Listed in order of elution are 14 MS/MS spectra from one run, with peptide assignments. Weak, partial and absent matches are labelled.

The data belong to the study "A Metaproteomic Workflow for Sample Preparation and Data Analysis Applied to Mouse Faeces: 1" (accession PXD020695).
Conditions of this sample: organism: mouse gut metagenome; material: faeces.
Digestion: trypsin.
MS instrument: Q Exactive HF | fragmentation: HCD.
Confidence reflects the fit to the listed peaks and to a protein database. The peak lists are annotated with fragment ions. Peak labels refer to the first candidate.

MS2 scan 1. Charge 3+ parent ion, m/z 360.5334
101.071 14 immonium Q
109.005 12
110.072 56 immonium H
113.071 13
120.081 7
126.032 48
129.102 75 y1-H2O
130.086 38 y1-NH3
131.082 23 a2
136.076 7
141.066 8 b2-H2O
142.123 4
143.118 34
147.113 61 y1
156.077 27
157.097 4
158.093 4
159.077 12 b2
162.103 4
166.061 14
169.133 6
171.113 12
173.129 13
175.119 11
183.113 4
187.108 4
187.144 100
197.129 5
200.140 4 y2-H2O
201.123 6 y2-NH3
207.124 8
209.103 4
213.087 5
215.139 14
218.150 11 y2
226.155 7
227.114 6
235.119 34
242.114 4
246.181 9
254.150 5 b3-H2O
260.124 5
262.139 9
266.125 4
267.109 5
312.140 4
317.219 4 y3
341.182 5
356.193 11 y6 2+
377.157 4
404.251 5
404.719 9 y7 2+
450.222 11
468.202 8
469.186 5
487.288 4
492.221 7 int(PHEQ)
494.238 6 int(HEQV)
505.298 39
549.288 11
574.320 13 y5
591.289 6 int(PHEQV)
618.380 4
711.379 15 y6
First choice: GTIPHEQVAK (0.75); alternatively something else (0.25)
Precursor neutral mass: 1078.578 Da

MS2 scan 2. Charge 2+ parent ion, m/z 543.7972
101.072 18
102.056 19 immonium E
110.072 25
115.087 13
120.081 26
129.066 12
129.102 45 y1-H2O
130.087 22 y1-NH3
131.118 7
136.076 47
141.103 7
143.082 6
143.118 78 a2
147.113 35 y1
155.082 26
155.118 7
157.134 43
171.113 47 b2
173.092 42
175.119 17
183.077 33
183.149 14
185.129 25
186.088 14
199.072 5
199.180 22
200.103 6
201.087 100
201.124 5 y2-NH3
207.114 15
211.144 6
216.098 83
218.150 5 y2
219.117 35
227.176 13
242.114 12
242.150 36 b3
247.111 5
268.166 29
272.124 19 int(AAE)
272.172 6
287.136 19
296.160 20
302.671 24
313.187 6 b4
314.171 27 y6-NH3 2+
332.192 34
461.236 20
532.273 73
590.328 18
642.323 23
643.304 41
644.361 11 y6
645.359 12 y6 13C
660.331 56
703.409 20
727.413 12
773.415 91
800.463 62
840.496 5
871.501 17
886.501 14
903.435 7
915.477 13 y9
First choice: AVAAEVPTEAK selected as M+1 (0.95)
Modifications: none; Calculated monoisotopic mass: 1084.5764 Da; Backbone bonds with an ion: 6 of 10; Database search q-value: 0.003; Precursor neutral mass: 1085.580 Da (M+1 peak)
Likely interfering peptide: EALIQDLER (2+), giving 175.119 y1 | 201.087 b2 | 532.273 y4 | 660.331 y5 | 773.415 y6 | 886.501 y7

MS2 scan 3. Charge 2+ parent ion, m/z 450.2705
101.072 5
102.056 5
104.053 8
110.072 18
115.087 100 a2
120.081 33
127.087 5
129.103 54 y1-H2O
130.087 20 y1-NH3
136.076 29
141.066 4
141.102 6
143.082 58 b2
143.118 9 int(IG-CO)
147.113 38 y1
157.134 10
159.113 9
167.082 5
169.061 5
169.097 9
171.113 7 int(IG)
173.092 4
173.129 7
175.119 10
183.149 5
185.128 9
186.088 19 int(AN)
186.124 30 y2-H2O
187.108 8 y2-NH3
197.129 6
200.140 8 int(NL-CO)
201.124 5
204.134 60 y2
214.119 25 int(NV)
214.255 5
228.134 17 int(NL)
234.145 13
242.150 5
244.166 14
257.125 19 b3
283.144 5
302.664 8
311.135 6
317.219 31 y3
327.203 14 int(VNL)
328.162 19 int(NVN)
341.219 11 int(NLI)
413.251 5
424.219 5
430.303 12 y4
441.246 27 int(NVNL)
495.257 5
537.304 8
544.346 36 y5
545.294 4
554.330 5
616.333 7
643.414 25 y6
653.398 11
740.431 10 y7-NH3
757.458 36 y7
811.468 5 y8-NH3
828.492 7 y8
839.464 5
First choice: AANVNLIGK (0.75); alternatively something else (0.25)
Precursor neutral mass: 898.526 Da

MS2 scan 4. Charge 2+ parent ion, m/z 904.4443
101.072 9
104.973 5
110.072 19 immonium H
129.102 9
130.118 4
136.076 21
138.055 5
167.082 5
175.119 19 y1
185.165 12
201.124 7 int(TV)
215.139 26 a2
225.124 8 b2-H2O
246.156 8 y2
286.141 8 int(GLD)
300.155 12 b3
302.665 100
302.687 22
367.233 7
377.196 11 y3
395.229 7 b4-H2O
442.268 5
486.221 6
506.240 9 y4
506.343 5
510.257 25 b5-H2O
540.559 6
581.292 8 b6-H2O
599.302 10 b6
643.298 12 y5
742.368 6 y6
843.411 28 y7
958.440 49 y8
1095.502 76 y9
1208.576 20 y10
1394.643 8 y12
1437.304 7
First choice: ELGLDAIHDTVHEMAR selected as M+1 (0.99)
Modifications: none; Calculated monoisotopic mass: 1805.8730 Da; Backbone bonds with an ion: 12 of 15; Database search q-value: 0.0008; Precursor neutral mass: 1806.874 Da (M+1 peak)

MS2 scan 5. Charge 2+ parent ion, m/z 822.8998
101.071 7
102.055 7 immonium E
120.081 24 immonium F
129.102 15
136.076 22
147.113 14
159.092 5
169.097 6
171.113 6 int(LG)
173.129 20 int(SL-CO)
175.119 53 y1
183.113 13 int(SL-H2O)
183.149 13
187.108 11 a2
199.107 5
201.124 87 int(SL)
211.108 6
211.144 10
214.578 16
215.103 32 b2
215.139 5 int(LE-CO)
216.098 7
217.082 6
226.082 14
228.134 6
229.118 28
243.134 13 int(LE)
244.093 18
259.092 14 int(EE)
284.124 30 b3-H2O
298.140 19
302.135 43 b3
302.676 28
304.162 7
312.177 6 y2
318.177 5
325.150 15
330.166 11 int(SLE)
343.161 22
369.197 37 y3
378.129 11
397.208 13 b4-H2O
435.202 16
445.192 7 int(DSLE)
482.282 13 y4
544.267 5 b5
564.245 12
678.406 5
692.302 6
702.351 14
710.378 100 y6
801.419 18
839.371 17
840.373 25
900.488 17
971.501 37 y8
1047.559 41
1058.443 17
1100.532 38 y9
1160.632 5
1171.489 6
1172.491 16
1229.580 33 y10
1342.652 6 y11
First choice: VDSLEEFNPMLGHR selected as M+1 (0.99)
Modifications: none; Calculated monoisotopic mass: 1642.7773 Da; Backbone bonds with an ion: 10 of 13; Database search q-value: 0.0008; Precursor neutral mass: 1643.785 Da (M+1 peak)

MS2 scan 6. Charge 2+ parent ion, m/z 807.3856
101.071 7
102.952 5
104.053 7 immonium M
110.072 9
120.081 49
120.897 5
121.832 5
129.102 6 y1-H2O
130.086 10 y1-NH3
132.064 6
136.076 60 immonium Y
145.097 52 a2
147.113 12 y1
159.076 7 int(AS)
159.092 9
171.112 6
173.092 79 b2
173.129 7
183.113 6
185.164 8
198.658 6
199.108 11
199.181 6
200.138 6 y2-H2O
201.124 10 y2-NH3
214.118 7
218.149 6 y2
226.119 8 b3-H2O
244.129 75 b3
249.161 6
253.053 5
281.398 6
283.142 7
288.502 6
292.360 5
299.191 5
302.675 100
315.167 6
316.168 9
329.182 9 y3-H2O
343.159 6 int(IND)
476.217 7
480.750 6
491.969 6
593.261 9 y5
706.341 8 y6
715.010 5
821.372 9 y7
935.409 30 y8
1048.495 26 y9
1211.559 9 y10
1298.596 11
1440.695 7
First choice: TAASAYINDIMDEAK selected as M+1 (0.85); alternatively TAAASYINDIMDEAK selected as M+1 (0.10)
Modifications: none; Calculated monoisotopic mass: 1611.7450 Da; Backbone bonds with an ion: 10 of 14; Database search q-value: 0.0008; Precursor neutral mass: 1612.757 Da (M+1 peak)

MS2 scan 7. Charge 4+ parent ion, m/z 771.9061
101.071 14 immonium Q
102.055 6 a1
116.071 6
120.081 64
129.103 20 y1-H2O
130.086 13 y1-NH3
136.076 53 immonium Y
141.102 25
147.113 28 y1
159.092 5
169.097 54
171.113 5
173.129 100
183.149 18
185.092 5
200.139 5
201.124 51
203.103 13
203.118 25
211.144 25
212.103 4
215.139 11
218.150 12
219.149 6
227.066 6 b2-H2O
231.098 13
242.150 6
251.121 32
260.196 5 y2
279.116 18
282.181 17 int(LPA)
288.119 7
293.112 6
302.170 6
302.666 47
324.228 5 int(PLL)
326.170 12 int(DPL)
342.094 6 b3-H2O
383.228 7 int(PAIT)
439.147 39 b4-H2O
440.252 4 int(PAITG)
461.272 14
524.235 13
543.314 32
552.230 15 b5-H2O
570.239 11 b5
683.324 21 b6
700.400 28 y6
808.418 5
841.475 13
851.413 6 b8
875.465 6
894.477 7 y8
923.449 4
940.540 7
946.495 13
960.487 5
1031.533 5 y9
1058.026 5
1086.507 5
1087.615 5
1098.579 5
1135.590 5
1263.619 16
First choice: EDDPLLPAITGVYEQQGILHGHPQNTLK selected as M+1 (0.85); alternatively something else (0.15)
Modifications: none; Calculated monoisotopic mass: 3082.5724 Da; Backbone bonds with an ion: 8 of 27; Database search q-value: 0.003; Precursor neutral mass: 3083.595 Da (M+1 peak)

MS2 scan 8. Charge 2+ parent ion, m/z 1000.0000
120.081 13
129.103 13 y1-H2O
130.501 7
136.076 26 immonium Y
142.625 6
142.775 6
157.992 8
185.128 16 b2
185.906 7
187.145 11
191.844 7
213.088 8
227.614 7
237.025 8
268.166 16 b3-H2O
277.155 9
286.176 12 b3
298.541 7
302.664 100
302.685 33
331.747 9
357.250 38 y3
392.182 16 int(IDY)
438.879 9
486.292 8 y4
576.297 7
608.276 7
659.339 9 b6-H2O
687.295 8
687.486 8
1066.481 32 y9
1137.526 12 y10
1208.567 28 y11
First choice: LATIDYLAAGNDYMEPLK selected as M+1 (0.90)
Modifications: none; Calculated monoisotopic mass: 1996.9816 Da; Backbone bonds with an ion: 7 of 17; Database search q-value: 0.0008; Precursor neutral mass: 1997.985 Da (M+1 peak)

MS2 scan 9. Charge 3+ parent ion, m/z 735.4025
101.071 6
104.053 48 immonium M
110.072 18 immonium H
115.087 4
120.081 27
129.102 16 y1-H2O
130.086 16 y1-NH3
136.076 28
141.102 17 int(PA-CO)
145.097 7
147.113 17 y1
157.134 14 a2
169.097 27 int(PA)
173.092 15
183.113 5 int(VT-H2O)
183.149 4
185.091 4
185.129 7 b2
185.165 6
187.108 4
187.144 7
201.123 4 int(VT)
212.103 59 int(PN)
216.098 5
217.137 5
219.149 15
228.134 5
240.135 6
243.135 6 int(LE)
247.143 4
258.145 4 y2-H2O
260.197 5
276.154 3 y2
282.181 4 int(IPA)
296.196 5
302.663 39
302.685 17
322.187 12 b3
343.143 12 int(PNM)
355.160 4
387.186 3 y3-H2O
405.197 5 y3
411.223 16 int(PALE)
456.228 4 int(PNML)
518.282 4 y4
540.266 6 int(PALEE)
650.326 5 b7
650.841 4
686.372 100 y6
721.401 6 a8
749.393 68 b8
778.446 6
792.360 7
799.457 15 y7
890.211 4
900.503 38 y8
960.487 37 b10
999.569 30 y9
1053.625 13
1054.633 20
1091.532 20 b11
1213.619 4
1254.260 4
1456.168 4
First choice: IAHVDGGVPNMLVTIPALEEK selected as M+1 (0.99)
Modifications: none; Calculated monoisotopic mass: 2202.1718 Da; Backbone bonds with an ion: 14 of 20; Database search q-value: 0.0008; Precursor neutral mass: 2203.186 Da (M+1 peak)

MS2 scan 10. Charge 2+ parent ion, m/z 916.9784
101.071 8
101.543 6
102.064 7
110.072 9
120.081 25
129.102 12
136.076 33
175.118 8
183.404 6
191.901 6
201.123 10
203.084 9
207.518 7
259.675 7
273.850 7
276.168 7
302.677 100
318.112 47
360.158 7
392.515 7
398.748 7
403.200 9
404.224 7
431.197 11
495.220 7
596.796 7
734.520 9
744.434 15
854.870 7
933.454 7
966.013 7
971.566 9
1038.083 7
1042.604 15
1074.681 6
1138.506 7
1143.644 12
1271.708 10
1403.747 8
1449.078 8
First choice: no confident match
Precursor neutral mass: 1831.942 Da

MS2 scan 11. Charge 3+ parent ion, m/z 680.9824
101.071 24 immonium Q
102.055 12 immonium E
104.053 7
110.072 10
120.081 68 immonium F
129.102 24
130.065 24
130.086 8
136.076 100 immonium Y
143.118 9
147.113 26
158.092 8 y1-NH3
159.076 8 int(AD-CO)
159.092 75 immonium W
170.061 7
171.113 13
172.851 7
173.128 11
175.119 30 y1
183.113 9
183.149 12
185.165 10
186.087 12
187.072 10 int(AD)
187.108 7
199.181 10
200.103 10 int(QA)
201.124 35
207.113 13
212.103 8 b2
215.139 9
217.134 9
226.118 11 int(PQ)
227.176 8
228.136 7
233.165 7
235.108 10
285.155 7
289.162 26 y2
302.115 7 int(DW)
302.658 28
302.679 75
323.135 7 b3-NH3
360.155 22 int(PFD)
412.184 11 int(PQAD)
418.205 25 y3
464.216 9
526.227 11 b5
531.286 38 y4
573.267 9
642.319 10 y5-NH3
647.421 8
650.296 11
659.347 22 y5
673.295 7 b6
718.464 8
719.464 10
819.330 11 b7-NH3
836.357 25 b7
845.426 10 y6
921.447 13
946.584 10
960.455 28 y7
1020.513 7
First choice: NPQADFYPFDWQIENR selected as M+1 (0.99)
Modifications: none; Calculated monoisotopic mass: 2038.9173 Da; Backbone bonds with an ion: 11 of 15; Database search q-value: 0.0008; Precursor neutral mass: 2039.925 Da (M+1 peak)

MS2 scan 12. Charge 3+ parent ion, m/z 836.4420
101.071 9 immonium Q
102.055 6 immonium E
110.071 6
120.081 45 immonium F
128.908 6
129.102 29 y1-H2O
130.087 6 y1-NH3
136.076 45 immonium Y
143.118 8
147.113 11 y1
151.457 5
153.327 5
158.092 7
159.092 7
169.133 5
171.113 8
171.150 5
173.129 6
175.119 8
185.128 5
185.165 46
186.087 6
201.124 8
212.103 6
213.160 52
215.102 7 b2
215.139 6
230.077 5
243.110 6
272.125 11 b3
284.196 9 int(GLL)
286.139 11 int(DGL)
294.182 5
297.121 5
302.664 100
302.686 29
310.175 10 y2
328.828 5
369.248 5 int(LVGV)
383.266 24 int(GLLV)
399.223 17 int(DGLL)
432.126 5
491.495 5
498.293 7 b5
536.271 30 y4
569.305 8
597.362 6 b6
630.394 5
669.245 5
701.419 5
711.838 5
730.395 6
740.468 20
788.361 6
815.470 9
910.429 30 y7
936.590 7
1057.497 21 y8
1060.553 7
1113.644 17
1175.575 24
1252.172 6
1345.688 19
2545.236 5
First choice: VDGLLVGVVANQQGVFPNYPEYK selected as M+1 (0.85); alternatively something else (0.15)
Modifications: none; Calculated monoisotopic mass: 2505.2904 Da; Backbone bonds with an ion: 9 of 22; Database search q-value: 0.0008; Precursor neutral mass: 2506.304 Da (M+1 peak)

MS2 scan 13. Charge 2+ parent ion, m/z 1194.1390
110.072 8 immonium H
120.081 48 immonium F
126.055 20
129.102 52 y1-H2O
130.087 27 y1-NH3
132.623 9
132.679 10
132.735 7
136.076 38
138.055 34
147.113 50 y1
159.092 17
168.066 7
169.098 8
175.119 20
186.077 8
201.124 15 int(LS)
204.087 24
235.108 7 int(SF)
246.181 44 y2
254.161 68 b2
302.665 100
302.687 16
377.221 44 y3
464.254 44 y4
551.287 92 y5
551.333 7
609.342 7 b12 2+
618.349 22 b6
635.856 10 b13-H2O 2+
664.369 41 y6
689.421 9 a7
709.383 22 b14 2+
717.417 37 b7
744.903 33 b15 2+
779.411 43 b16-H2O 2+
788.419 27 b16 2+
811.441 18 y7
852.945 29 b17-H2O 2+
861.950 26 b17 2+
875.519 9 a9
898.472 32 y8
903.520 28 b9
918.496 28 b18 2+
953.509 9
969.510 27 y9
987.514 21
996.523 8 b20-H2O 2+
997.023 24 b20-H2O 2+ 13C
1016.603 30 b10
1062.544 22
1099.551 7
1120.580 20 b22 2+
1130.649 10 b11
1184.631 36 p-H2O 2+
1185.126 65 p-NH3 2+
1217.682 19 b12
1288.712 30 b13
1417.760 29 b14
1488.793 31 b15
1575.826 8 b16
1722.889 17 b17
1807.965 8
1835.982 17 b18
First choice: RPGGHLVSVLNSAEASFLSSMVK selected as M+1 (0.99)
Modifications: none; Calculated monoisotopic mass: 2385.2475 Da; Backbone bonds with an ion: 17 of 22; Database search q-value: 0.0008; Precursor neutral mass: 2386.263 Da (M+1 peak)

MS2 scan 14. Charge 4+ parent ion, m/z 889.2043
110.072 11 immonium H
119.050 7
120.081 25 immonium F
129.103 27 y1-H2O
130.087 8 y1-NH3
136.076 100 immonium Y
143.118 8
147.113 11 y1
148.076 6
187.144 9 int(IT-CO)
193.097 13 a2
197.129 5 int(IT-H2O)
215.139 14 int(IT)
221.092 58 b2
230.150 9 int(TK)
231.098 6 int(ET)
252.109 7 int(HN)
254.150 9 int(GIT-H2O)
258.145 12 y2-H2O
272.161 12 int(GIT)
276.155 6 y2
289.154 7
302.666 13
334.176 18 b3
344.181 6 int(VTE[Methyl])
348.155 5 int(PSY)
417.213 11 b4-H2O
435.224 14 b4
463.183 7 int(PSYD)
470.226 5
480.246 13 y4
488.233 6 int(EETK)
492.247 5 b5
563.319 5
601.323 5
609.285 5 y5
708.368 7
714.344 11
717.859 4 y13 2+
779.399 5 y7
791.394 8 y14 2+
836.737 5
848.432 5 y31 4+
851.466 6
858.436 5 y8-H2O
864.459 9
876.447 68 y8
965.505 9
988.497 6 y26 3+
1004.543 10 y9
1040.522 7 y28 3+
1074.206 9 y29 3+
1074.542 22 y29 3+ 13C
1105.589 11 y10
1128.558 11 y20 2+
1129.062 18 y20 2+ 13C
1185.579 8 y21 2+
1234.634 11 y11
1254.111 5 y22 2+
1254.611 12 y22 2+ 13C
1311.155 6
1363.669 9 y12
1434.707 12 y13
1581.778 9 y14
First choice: YGITGVTE[Methyl]IVHNPSYDVLFAEETKPGLEGFEK (0.80); alternatively something else (0.20)
Precursor neutral mass: 3552.788 Da